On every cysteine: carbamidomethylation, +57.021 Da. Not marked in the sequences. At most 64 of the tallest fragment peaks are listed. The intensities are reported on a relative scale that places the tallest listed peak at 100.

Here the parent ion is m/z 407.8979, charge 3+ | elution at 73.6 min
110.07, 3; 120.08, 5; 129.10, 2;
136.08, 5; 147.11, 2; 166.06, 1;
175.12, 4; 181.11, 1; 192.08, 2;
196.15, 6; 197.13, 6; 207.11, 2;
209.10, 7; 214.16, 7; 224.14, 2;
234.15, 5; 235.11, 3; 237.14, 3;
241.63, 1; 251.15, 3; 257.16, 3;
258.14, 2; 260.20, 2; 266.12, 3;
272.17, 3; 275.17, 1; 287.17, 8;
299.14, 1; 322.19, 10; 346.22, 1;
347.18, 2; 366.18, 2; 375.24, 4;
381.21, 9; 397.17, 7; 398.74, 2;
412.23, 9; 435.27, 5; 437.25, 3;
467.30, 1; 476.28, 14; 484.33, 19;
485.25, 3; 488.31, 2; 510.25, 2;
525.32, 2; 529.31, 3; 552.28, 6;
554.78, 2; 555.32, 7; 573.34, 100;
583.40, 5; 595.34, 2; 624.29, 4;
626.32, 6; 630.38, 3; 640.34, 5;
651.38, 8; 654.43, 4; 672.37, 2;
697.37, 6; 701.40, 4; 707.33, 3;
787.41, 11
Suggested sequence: AHLLFDIHQK, probability 99%
Modifications: none; Explained intensity: 20%; Cleavages seen: 8 of 9; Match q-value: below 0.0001
Identified fragments: Imm-H at 110.07; Imm-F at 120.08; y(1)-H2O at 129.10; y(1) at 147.11; a(2) at 181.11; b(2) at 209.10; y(2)-H2O at 257.16; y(2)-NH3 at 258.14; y(2) at 275.17; b(3) at 322.19; y(3) at 412.23; b(4) at 435.27; y(4) at 525.32; y(5) at 640.34; b(6) at 697.37; y(6) at 787.41
Probable second peptide in the scan: VHCLNTLFSK, 3+, precursor 406.88. Ions: y(2) at 234.15; b(2) at 237.14; y(3) at 381.21; b(3) at 397.17; b(4) at 510.25; y(5) at 595.34; b(5) at 624.29

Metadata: The study covers Homo sapiens and Toxoplasma gondii RH. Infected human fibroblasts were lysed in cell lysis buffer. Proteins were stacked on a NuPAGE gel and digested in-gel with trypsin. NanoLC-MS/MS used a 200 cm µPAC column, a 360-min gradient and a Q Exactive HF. Experimental condition: strain: RH AP2XII-1 mAID / AP2XI-2 mAID; material: infected human foreskin fibroblast cells; genotype: AP2XII-1 and AP2XI-2 conditional double knockdown (auxin-inducible degron); treatment: indole-3-acetic acid (AP2 depletion); time: 48 h; medium: DMEM with 10% fetal bovine serum. Digestion protease: trypsin. Instrument = Q Exactive HF.